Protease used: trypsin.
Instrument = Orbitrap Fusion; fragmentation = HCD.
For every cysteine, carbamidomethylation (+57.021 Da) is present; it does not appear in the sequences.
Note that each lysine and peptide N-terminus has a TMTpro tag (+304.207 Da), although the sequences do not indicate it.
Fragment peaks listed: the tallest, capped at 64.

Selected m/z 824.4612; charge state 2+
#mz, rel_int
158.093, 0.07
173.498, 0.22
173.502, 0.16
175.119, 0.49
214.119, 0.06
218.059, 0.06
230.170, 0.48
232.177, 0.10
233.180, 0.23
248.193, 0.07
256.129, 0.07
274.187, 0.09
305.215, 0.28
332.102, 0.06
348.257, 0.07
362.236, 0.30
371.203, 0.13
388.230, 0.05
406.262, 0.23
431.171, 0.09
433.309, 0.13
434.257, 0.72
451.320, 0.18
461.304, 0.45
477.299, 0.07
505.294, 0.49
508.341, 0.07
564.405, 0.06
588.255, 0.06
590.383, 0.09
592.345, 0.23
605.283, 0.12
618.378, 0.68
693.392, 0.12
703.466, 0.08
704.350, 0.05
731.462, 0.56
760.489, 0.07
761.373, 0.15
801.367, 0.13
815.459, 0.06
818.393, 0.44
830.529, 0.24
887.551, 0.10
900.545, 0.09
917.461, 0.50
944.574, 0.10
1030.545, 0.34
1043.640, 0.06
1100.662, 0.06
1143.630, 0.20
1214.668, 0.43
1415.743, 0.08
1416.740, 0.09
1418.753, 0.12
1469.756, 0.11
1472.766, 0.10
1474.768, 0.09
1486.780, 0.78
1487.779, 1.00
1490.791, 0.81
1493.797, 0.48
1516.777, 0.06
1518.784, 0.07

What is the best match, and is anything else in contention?
EALIVGGVGCNVR
Reliability: 99%
Runners-up: nothing close

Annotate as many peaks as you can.
b1 = 434.257, b3 = 618.378, b4 = 731.462, y9 = 917.461, b2 = 505.294, y1 = 175.119, y8 = 818.393, y12 = 1214.668, y10 = 1030.545, intact tag = 305.215, b5 = 830.529, a1 = 406.262, y11 = 1143.630, y7 = 761.373, y3-NH3 = 371.203, y8-NH3 = 801.367, y5 = 605.283, b7 = 944.574, b6 = 887.551, a3 = 590.383, internal-VGCN = 431.171, y2 = 274.187, a4 = 703.466, y1-NH3 = 158.093, a2 = 477.299, internal-GCN = 332.102, y5-NH3 = 588.255, b8 = 1043.640, internal-GC = 218.059, parent-H2O++ = 815.459, internal-NV = 214.119, b9 = 1100.662, y6 = 704.350, y3 = 388.230